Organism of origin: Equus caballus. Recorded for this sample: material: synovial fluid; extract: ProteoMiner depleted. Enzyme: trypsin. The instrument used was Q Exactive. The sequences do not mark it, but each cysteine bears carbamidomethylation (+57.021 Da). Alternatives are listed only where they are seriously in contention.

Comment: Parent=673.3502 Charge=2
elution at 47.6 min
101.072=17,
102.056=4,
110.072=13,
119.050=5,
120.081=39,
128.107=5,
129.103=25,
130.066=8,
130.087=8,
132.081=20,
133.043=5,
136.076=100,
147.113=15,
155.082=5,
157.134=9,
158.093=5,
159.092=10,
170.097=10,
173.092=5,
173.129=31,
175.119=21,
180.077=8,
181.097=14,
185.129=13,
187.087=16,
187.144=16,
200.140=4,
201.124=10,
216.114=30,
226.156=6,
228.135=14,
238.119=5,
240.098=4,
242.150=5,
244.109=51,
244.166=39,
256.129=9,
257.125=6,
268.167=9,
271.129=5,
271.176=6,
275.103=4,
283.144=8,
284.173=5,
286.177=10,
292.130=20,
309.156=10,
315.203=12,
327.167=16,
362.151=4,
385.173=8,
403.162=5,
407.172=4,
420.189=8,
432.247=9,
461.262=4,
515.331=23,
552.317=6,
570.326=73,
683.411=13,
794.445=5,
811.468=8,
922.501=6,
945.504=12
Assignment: GWYQQIPGTAPK - 99%
Matched intensity: 58%
Observed mass: 1344.686 Da
Assigned peaks:
136.076,immonium Y
570.326,y6+
244.109,b2+
244.166,y2+
216.114,a2+
129.103,y1-H2O+
292.130,int(YQ)
101.072,immonium Q
327.167,int(PGTA)
147.113,y1+
683.411,y7+
315.203,y3+
159.092,immonium W
268.167,int(IPG)
256.129,int(PGT)
420.189,int(YQQ)
130.087,y1-NH3+
811.468,y8+
226.156,y2-H2O+
922.501,y9-NH3+
552.317,y6-H2O+
257.125,int(QQ)
155.082,int(PG)
173.092,int(TA)
794.445,y8-NH3+
238.119,int(PGT-H2O)
242.150,int(QI)
407.172,b3+
461.262,y9-H2O++